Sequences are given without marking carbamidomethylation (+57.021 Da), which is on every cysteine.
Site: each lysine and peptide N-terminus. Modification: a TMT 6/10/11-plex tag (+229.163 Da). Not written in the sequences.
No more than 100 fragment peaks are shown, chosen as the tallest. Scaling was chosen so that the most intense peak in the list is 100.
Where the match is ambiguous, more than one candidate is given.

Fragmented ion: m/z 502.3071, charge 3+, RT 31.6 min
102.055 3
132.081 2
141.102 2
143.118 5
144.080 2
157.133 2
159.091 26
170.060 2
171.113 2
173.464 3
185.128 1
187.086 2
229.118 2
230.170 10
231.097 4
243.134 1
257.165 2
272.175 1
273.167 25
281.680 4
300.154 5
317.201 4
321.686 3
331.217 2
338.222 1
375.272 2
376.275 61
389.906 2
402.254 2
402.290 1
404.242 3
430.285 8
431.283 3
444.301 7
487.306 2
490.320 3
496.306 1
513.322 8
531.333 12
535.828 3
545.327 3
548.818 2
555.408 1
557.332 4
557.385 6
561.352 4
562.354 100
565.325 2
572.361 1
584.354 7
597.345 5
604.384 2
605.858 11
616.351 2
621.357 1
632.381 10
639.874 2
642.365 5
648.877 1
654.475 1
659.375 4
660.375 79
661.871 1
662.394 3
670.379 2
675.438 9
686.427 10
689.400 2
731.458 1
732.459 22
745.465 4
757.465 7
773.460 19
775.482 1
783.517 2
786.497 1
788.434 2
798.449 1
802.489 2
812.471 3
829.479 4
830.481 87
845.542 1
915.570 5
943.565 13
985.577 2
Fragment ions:
| m/z | ion |
|---|---|
| 102.055 | imm. E |
| 143.118 | internal LG-CO |
| 159.091 | imm. W |
| 171.113 | internal LG |
| 230.170 | intact tag |
| 231.097 | internal TE |
| 243.134 | internal EL |
| 273.167 | y2-NH3++ |
| 281.680 | y2++ |
| 300.154 | internal ELG |
| 317.201 | b1 |
| 338.222 | y3++ |
| 376.275 | y1 |
| 402.290 | a2 |
| 430.285 | b2 |
| 496.306 | prec-H2O+++ |
| 513.322 | b3-H2O |
| 531.333 | b3 |
| 545.327 | y2-NH3 |
| 562.354 | y2 |
| 632.381 | a4 |
| 642.365 | b4-H2O |
| 660.375 | b4 |
| 675.438 | y3 |
| 732.459 | y4 |
| 745.465 | a5 |
| 773.460 | b5 |
| 802.489 | a6 |
| 812.471 | b6-H2O |
| 830.481 | b6 |
| 845.542 | y5 |
| 915.570 | a7 |
| 943.565 | b7 |
Plausible peptides: {"SLTELGLWK": "99%"}
Molecular formula: C65[13C]8H119N13[15N]2O18 | Theoretical neutral mass: 1503.9067 Da | Precursor mass error: -4.8 ppm | Share of listed intensity explained: 79% | From protein: Endoplasmic reticulum junction formation protein lunapark (CTHT_0011300, G0S0U8) | Measured neutral mass: 1503.899 Da | Residues the ladder does not order: none

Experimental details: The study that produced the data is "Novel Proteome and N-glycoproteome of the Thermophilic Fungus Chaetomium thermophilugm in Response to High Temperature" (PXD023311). In terms of species, the sample is from Thermochaetoides thermophila. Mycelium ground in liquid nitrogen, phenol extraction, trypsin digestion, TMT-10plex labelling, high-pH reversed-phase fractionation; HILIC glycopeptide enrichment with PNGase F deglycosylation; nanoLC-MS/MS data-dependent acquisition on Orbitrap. Sample conditions: strain: CGMCC 3.17990; material: mycelium; medium: CCM medium; time: 3 days growth; temperature: 30, 50 and 55 °C mixed in one TMT set; fraction: 2. The protease used was trypsin. Measured on Q Exactive Plus (HCD).